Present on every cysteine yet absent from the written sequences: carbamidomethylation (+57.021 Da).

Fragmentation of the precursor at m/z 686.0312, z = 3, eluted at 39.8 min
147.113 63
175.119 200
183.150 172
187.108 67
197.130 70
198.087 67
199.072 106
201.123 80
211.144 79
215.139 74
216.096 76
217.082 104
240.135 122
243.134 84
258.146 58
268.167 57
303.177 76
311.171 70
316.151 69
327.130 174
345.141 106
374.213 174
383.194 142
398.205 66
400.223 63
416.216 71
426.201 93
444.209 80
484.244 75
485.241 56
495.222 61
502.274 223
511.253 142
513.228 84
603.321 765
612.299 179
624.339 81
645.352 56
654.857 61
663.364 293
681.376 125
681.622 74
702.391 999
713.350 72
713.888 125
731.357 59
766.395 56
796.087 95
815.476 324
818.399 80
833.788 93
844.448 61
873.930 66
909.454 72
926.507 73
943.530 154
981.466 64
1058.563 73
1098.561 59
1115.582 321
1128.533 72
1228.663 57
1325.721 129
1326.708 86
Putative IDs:
1) GASEVSVTPIGDQIVTQAQR [99%]
Monoisotopic mass: 2055.0596 Da; Intensity explained: 77%; Bonds covered: 16 of 19; Measured neutral mass: 2055.072 Da
Fragment matches:
y6 702.391
y5 603.321
y7 815.476
y10 1115.582
y12^2 663.364
y4 502.274
y1 175.119
b7-H2O 612.299
b4-H2O 327.130
y3 374.213
int PI-CO 183.150
y8 943.530
int PIGDQ 511.253
int PIGD 383.194
y12 1325.721
y13^2 713.888
b4 345.141
int SE-H2O 199.072
int SE 217.082
b5-H2O 426.201
b6-H2O 513.228
int PIGDQI 624.339
int VT 201.123
b5 444.209
int PI 211.144
b3 216.096
y2 303.177
y9 1058.563
y8-NH3 926.507
b8-H2O 713.350
a5 416.216
int SEV 316.151
b3-H2O 198.087
int VS 187.108
y12-NH3^2 654.857
y10-NH3 1098.561
b8 731.357
y11 1228.663
int PIG 268.167

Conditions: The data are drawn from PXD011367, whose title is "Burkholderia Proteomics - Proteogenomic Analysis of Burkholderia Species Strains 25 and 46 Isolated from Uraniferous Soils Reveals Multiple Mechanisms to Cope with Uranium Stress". Taxon: Burkholderia sp. H5.7(2011). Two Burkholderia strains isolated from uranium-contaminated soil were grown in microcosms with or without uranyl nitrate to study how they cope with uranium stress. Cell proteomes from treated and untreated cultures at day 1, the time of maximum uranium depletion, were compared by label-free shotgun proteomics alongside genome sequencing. The sample: strain: SRS-46; genome: SAMN08567954; material: cells; treatment: untreated (no uranium); dose: 0 µM uranium; time: 1 day; medium: 4 M medium with 0.04% yeast extract. Enzyme: trypsin. Run on Q Exactive.